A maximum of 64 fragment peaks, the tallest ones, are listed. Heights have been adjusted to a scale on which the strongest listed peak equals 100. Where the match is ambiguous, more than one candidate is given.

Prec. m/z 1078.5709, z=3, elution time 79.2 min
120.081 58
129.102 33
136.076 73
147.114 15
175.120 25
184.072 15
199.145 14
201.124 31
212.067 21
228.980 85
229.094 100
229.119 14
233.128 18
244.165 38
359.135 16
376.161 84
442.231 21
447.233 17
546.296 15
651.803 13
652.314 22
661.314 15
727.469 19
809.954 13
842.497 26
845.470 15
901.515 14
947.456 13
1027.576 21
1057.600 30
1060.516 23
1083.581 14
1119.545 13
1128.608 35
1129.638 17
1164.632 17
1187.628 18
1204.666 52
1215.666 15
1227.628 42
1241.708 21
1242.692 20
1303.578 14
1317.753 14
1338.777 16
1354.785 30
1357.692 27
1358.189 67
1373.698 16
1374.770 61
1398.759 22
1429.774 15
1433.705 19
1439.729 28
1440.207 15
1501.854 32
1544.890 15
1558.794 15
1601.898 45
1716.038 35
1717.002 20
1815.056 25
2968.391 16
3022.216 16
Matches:
- NNFLDENVSDATVVTLFLLTNAN[Deamidated]ELLKPK (fairly high)
Mods: deamidation on N23 | Chemical formula: C145H233N35O48 | Precursor mass error: +1.3 ppm | Cleavages seen: 11 of 28 | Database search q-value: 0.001 | Order not shown by the fragments: L4-V13, V14-L16, L19-T20, N21-A22, E24-K27
Peak assignments: 120.081 (immonium F), 129.102 (y(1)-H2O+), 147.114 (y(1)+), 212.067 (b(2)-NH3+), 229.094 (b(2)+), 244.165 (y(2)+), 359.135 (b(3)-NH3+), 376.161 (b(3)+), 727.469 (y(6)+), 842.497 (y(7)+), 1027.576 (y(9)+), 1241.708 (y(11)+), 1242.692 (y(23)-NH3++), 1354.785 (y(12)+), 1429.774 (y(26)++), 1501.854 (y(13)+), 1815.056 (y(16)+)

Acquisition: The sample: organism: Metallosphaera javensis and Candidatus Micrarchaeota ARM-1; material: whole cells; treatment: co-culture with symbiont ARM-1. Enzyme used for proteolysis: trypsin. The measurements used Orbitrap Exploris 480 as the mass spectrometer and HCD for fragmentation.